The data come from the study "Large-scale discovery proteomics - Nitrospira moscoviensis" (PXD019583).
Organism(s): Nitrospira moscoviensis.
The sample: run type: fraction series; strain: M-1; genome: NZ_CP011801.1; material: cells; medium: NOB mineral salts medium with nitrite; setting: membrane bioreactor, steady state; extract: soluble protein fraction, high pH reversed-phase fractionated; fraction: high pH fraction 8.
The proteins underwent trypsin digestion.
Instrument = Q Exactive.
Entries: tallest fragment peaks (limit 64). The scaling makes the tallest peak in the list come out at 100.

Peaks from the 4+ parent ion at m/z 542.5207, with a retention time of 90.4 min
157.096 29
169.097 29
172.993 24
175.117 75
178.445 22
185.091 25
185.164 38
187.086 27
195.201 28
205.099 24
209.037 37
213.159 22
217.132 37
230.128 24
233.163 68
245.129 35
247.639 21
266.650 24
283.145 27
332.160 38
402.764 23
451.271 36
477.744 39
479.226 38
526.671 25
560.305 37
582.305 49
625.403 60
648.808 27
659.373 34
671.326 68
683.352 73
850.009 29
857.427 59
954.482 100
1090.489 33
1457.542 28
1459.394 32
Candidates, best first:
1) FLPAYFPFTEPSVEMHVR (60%)
2) other (40%)
Annotation:
157.096 29 unassigned
169.097 29 unassigned
172.993 24 unassigned
175.117 75 y1
178.445 22 unassigned
185.091 25 unassigned
185.164 38 unassigned
187.086 27 unassigned
195.201 28 unassigned
205.099 24 unassigned
209.037 37 unassigned
213.159 22 unassigned
217.132 37 unassigned
230.128 24 unassigned
233.163 68 a2
245.129 35 unassigned
247.639 21 unassigned
266.650 24 unassigned
283.145 27 unassigned
332.160 38 internal-PAY
402.764 23 unassigned
451.271 36 unassigned
477.744 39 y8^2
479.226 38 internal-PAYF
526.671 25 unassigned
560.305 37 unassigned
582.305 49 unassigned
625.403 60 unassigned
648.808 27 unassigned
659.373 34 unassigned
671.326 68 y5
683.352 73 unassigned
850.009 29 unassigned
857.427 59 y7
954.482 100 y8
1090.489 33 unassigned
1457.542 28 unassigned
1459.394 32 unassigned